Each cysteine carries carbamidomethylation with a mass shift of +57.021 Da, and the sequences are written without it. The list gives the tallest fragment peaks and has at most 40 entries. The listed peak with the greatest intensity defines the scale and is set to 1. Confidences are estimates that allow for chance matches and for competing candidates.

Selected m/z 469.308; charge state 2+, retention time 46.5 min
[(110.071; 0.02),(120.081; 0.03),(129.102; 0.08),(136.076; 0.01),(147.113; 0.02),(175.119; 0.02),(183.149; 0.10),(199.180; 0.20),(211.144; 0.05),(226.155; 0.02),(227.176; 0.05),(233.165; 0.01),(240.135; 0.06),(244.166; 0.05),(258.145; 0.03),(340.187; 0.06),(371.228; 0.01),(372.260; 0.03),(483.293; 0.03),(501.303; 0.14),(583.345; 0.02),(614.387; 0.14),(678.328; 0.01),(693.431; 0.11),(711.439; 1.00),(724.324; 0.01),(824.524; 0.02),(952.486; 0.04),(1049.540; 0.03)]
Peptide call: LLPIEKPK, probability 0.99
Chemical formula: C45H80N10O11; Monoisotopic mass: 936.6008 Da; Cleavages seen: 7 of 7; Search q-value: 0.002; Residues the ladder does not order: none
Fragment assignments:
y1-H2O 129.102
y1 147.113
int(LP-CO) 183.149
a2 199.180
int(LP) 211.144
y2-H2O 226.155
b2 227.176
int(EK-H2O) 240.135
y2 244.166
int(EK) 258.145
int(PIE) 340.187
int(IEK) 371.228
y3 372.260
y4-H2O 483.293
y4 501.303
y5 614.387
y6-H2O 693.431
y6 711.439
y7 824.524

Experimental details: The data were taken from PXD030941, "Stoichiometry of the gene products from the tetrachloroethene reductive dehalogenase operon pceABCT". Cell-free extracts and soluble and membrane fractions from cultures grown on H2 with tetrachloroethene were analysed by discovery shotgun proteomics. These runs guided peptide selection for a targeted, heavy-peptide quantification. Digestion protease: trypsin. Measured on Orbitrap Exploris 480.